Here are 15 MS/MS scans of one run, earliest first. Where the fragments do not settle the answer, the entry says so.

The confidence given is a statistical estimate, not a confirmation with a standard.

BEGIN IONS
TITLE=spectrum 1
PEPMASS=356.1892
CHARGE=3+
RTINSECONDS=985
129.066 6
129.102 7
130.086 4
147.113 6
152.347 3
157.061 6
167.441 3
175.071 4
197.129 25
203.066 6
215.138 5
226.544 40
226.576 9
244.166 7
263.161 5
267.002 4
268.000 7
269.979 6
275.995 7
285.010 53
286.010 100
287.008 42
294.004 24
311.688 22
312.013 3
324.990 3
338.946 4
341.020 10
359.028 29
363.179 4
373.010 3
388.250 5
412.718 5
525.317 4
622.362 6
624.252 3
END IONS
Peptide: EISDPHQIK
Reliability: 90%
Elemental formula: C46H75N13O16
Precursor mass error: +0.3 ppm
From protein: Malonyl CoA-acyl carrier protein transacylase (SAMN02745226_00609, A0A1M7S711)
Species: Fervidobacterium gondwanense
Fragment ions:
129.102 y1-H2O
130.086 y1-NH3
147.113 y1
215.138 a2
263.161 y4^2
311.688 y5^2
388.250 y3
412.718 y7^2
525.317 y4
622.362 y5

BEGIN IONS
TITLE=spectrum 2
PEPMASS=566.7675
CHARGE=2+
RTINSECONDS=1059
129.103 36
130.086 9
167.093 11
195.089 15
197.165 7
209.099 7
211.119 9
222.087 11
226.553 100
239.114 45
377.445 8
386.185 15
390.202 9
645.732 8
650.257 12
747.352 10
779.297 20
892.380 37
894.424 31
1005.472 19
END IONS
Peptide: THFIEDNEK
Reliability: 90%
Elemental formula: C49H73N13O18
Precursor mass error: +0.7 ppm
From protein: Glutamine-dependent NAD(+) synthetase (nadE, A0A1M7TBZ1)
Species: Fervidobacterium gondwanense
Fragment ions:
129.103 y1-H2O
130.086 y1-NH3
211.119 a2
239.114 b2
386.185 b3
390.202 y3
747.352 y6
894.424 y7

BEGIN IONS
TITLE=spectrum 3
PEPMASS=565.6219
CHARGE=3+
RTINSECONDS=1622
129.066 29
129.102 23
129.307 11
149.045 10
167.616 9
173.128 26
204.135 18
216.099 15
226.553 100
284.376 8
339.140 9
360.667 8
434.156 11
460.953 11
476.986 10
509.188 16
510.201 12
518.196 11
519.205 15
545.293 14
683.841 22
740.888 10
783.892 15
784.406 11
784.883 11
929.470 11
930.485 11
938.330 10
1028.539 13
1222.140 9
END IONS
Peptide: GASINSHVGTFKYEGK
Reliability: 90%
Elemental formula: C75H115N21O24
Precursor mass error: +0.9 ppm
From protein: Elongation factor G (SAMN02745226_00200, A0A1M7RV98)
Species: Fervidobacterium gondwanense
Fragment ions:
129.066 b2
129.102 y1-H2O
204.135 y2
216.099 b3
339.140 int. NSH
683.841 y12^2
783.892 y14^2
929.470 y8
1028.539 y9

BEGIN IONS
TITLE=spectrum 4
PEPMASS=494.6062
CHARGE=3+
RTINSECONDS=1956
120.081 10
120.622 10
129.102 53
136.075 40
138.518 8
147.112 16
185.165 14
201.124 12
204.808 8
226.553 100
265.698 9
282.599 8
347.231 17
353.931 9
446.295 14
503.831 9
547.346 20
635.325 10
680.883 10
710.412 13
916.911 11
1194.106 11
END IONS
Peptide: IVKEGNMYTVTVK
Reliability: 99%
Elemental formula: C66H112N16O20S
Precursor mass error: +0.6 ppm
From protein: ABC-type transport system, substrate-binding protein (SAMN02745226_01746, A0A1M7T9A5)
Species: Fervidobacterium gondwanense
Fragment ions:
129.102 y1-H2O
136.075 Imm-Y
147.112 y1
185.165 a2
347.231 y3
446.295 y4
547.346 y5
635.325 y11^2
710.412 y6

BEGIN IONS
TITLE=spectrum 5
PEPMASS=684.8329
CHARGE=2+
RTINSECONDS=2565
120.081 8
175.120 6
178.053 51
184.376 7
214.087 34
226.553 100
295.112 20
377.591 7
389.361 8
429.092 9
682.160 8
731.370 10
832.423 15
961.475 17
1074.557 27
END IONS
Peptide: FM[Oxidation]IETNAGNTVR
Reliability: 90%
Elemental formula: C57H93N17O20S
Precursor mass error: +0.7 ppm
From protein: Peptide/nickel transport system substrate-binding protein (SAMN02745226_00411, A0A1M7S0N2)
Species: Fervidobacterium gondwanense
Fragment ions:
120.081 Imm-F
175.120 y1
295.112 b2
832.423 y8
961.475 y9
1074.557 y10

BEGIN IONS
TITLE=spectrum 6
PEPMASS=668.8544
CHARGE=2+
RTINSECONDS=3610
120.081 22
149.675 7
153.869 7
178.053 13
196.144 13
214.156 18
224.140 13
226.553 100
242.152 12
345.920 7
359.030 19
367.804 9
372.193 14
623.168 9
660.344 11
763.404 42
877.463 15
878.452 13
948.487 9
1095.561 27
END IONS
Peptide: QLFANPYVAASR
Reliability: 90%
Elemental formula: C61H93N17O17
Precursor mass error: +0.5 ppm
From protein: Acetyl-CoA carboxylase, carboxyltransferase component (SAMN02745226_01137, A0A1M7SQI1)
Species: Fervidobacterium gondwanense
Fragment ions:
120.081 Imm-F
214.156 a2
224.140 b2-H2O
242.152 b2
372.193 b3-NH3
660.344 precursor-NH3^2
763.404 y7
877.463 y8
948.487 y9
1095.561 y10

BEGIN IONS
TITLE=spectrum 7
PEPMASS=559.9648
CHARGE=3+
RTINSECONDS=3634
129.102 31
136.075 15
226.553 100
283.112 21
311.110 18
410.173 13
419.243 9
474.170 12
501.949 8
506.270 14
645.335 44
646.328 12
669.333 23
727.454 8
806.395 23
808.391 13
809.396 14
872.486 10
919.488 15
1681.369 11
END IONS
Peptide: KMGVETIIHYSFPR
Reliability: 90%
Elemental formula: C77H120N20O20S
Precursor mass error: +1.0 ppm
From protein: DUF3798 domain-containing protein (SAMN02745226_01201, A0A1M7SS42)
Species: Fervidobacterium gondwanense
Fragment ions:
136.075 Imm-Y
419.243 y3
506.270 y4
646.328 b6
669.333 y5
806.395 y6
872.486 b8
919.488 y7

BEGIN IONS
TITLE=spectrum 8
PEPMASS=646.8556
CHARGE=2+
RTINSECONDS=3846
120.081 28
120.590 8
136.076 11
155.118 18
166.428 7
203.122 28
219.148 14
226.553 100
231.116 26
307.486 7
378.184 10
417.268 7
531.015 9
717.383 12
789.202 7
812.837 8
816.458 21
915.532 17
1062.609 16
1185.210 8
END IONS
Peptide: VMFVVNAANISK
Reliability: 90%
Elemental formula: C58H97N15O16S
Precursor mass error: +0.6 ppm
From protein: Aminomethyltransferase (gcvT, A0A1M7SI14)
Species: Fervidobacterium gondwanense
Fragment ions:
120.081 Imm-F
203.122 a2
231.116 b2
378.184 b3
717.383 y7
816.458 y8
915.532 y9
1062.609 y10

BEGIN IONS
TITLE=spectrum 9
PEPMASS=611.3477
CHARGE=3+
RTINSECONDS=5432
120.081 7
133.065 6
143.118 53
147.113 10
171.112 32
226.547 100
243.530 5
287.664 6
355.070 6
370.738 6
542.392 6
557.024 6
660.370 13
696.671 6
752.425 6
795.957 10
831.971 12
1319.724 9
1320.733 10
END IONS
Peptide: AVASAINYDALIRDVLK
Reliability: 90%
Elemental formula: C82H138N22O25
Precursor mass error: +0.5 ppm
From protein: Peptide/nickel transport system substrate-binding protein (SAMN02745226_00706, A0A1M7SBG3)
Species: Fervidobacterium gondwanense
Fragment ions:
143.118 a2
147.113 y1
171.112 b2
660.370 y11^2
752.425 y13^2
795.957 y14^2
1319.724 y11
1320.733 y11 iso1

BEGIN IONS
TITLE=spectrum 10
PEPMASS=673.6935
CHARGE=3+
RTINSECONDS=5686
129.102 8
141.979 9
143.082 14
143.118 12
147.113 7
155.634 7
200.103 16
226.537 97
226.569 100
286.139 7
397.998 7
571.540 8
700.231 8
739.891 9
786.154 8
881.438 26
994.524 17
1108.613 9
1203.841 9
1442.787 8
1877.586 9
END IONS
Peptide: AAGLDIEELIIGAKDAYEK
Reliability: 90%
Elemental formula: C90H147N21O31
Precursor mass error: +0.7 ppm
From protein: Glucose-6-phosphate isomerase (pgi, A0A1M7T726)
Species: Fervidobacterium gondwanense
Fragment ions:
129.102 y1-H2O
143.082 b2
147.113 y1
200.103 b3
286.139 int. GLD
739.891 y13^2
881.438 y8
994.524 y9

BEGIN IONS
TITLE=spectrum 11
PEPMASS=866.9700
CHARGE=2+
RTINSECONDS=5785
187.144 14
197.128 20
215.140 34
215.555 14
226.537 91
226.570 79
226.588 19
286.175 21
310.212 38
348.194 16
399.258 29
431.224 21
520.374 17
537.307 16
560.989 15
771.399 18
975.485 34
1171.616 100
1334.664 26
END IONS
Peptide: LTIAYPVFGSFYAGVK
Reliability: 90%
Elemental formula: C86H125N17O21
Precursor mass error: +1.1 ppm
From protein: Uncharacterized protein (SAMN02745226_00826, A0A1M7SEK9)
Species: Fervidobacterium gondwanense
Fragment ions:
187.144 a2
197.128 b2-H2O
215.140 b2
286.175 y3-NH3
310.212 b3-H2O
399.258 b4
431.224 int. AYPV
537.307 y5
771.399 y7
975.485 y9
1171.616 y11
1334.664 y12

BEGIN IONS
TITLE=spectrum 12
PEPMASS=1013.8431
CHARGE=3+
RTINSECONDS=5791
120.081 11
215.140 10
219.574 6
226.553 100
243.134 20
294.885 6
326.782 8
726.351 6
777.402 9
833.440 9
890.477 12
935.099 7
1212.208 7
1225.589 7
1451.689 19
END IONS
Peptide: EILPMTDKIVEFTAPEDGYITAIDTEK
Reliability: 60%
Alternatives: anything else, probability 40%
Fragment ions:
120.081 Imm-F
215.140 a2
243.134 b2
726.351 y13^2
777.402 y7
890.477 y8
1225.589 y11
1451.689 y13

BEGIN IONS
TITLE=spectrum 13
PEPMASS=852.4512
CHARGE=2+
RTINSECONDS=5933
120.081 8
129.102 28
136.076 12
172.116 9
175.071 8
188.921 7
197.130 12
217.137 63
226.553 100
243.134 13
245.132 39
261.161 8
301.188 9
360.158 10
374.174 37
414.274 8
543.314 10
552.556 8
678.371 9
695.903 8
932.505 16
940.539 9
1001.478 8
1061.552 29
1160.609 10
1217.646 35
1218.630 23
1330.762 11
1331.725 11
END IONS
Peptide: MLELGVEEFIELGPK
Reliability: 99%
Elemental formula: C78H126N16O24S
Precursor mass error: +1.6 ppm
From protein: Malonyl CoA-acyl carrier protein transacylase (SAMN02745226_00609, A0A1M7S711)
Species: Fervidobacterium gondwanense
Fragment ions:
120.081 Imm-F
129.102 y1-H2O
217.137 a2
243.134 int. LE
245.132 b2
261.161 int. FI
301.188 y3
374.174 b3
414.274 y4
543.314 y5
932.505 y8
1061.552 y9
1160.609 y10
1217.646 y11

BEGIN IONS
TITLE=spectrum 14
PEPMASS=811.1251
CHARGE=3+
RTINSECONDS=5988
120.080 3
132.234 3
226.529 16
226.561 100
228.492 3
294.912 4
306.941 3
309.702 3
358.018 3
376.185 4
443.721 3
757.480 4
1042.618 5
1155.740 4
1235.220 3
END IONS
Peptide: FLDFVAPTGNLTIDAVVLVASIR
Reliability: 60%
Alternatives: anything else, probability 40%
Fragment ions:
120.080 Imm-F
376.185 b3
757.480 y7
1042.618 y10

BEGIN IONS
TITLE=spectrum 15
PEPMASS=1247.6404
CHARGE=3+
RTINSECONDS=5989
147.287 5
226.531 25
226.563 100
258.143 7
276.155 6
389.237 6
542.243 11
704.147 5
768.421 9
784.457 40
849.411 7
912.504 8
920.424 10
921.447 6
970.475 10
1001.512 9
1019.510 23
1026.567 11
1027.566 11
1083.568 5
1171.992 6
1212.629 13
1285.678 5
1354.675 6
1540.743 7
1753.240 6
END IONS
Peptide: VYTSNGVQAVPEVTDILSDLVEQAWNQPINAIEK
Reliability: 60%
Alternatives: anything else, probability 40%
Fragment ions:
258.143 y2-H2O
276.155 y2
389.237 y3
542.243 int. PEVTD
784.457 y7
849.411 b8
912.504 y8
1001.512 b10-H2O
1019.510 b10
1026.567 y9
1027.566 y9 iso1
1212.629 y10

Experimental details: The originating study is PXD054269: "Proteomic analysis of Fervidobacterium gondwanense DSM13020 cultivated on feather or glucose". Species: Fervidobacterium gondwanense DSM 13020. Sample details: strain: DSM 13020; genome: CP126501. The protease used was trypsin. Run on Orbitrap Exploris 480.